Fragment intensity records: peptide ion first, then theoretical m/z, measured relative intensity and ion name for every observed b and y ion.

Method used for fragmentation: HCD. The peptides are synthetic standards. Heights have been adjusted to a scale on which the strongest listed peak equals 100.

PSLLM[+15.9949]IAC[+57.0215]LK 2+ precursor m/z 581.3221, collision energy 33
147.113 | 83 (y1)
185.092 | 100 (b2)
260.197 | 30 (y2)
298.176 | 83 (b3)
411.260 | 24 (b4)
420.228 | 54 (y3)
432.738 | 13 (y7^2)
491.265 | 60 (y4)
532.796 | 10 (y9^2)
558.296 | 30 (b5)
604.349 | 72 (y5)
671.380 | 13 (b6)
742.417 | 12 (b7)
751.384 | 87 (y6)
864.468 | 66 (y7)
977.552 | 59 (y8)
1064.584 | 60 (y9)

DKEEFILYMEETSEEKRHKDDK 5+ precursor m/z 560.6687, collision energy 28
147.113 | 20 (y1)
244.129 | 7 (b2)
262.140 | 16 (y2)
381.687 | 5 (b6^2)
502.214 | 8 (b4)
528.283 | 12 (y8^2)
544.260 | 20 (y13^3)
587.941 | 44 (y14^3)
636.321 | 15 (y10^2)
642.295 | 58 (y15^3)
649.283 | 60 (b5)
679.990 | 26 (y16^3)
686.844 | 18 (y11^2)
751.366 | 35 (y12^2)
762.367 | 51 (b6)
815.887 | 100 (y13^2)
875.451 | 20 (b7)
881.407 | 56 (y14^2)
962.939 | 12 (y15^2)

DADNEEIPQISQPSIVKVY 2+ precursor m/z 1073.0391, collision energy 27
409.245 | 20 (y3)
416.141 | 5 (b4)
508.313 | 8 (y4)
545.184 | 19 (b5)
674.226 | 40 (b6)
679.888 | 8 (y12^2)
787.310 | 37 (b7)
805.482 | 30 (y7)
1020.572 | 21 (y9)
1125.506 | 9 (b10)
1133.656 | 8 (y10)
1358.768 | 100 (y12)
1471.852 | 5 (y13)

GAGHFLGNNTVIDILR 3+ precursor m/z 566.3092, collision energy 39
129.066 | 4 (b2)
175.119 | 42 (y1)
186.087 | 2 (b3)
288.203 | 8 (y2)
323.146 | 13 (b4)
377.685 | 2 (b8^2)
401.287 | 56 (y3)
434.707 | 2 (b9^2)
470.215 | 19 (b5)
485.230 | 3 (b10^2)
516.314 | 51 (y4)
583.299 | 19 (b6)
629.398 | 100 (y5)
640.320 | 10 (b7)
728.466 | 41 (y6)
754.363 | 13 (b8)
829.514 | 6 (y7)
868.406 | 6 (b9)
969.454 | 3 (b10)

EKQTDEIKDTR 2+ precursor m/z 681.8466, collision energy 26
175.119 | 3 (y1)
258.145 | 6 (b2)
276.167 | 100 (y2)
386.203 | 9 (b3)
391.194 | 6 (y3)
519.289 | 6 (y4)
544.267 | 4 (b9^2)
553.278 | 16 (y9^2)
602.278 | 7 (b5)
617.325 | 12 (y10^2)
632.373 | 5 (y5)
731.321 | 3 (b6)
761.415 | 9 (y6)
844.405 | 3 (b7)
876.442 | 6 (y7)
972.500 | 4 (b8)
977.490 | 19 (y8)
1087.527 | 60 (b9)
1105.548 | 16 (y9)
1188.574 | 3 (b10)

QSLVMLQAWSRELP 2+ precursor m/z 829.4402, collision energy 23
116.071 | 16 (y1)
216.098 | 9 (b2)
229.155 | 14 (y2)
329.182 | 13 (b3)
428.250 | 19 (b4)
601.330 | 16 (y5)
650.845 | 12 (b11^2)
715.366 | 100 (b12^2)
771.909 | 24 (b13^2)
787.410 | 11 (y6)
858.447 | 11 (y7)
986.505 | 13 (y8)
1099.589 | 15 (y9)
1144.582 | 16 (b10)
1230.630 | 22 (y10)
1429.726 | 10 (b12)